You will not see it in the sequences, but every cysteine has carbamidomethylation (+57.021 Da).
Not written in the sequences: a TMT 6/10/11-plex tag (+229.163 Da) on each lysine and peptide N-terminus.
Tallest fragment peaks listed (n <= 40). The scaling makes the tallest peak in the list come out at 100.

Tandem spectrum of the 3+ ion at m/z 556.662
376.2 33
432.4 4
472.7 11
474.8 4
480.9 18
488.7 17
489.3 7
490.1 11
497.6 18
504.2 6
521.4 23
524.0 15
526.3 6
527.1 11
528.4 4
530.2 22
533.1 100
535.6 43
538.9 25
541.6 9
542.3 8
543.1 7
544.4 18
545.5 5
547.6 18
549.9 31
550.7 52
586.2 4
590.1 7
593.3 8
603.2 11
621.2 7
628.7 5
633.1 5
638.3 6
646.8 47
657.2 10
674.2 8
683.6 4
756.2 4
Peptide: GFTTASSIANLK
Confidence in the match: confident
Not ruled out: -
PTMs: only the fixed ones
Measured neutral mass: 1666.964 Da
Explained peaks: 376.2 = y1; 489.3 = y2; 603.2 = y3; 674.2 = y4; 497.6 = b8^2; 533.1 = b9^2; 646.8 = b11^2; 550.7 = precursor-H2O^3

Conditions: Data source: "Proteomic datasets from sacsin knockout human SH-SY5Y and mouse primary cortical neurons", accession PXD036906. Taxon: Mus musculus. Digest: trypsin. Method used for fragmentation: CID. The fragment scans are low resolution (about ±0.5 m/z).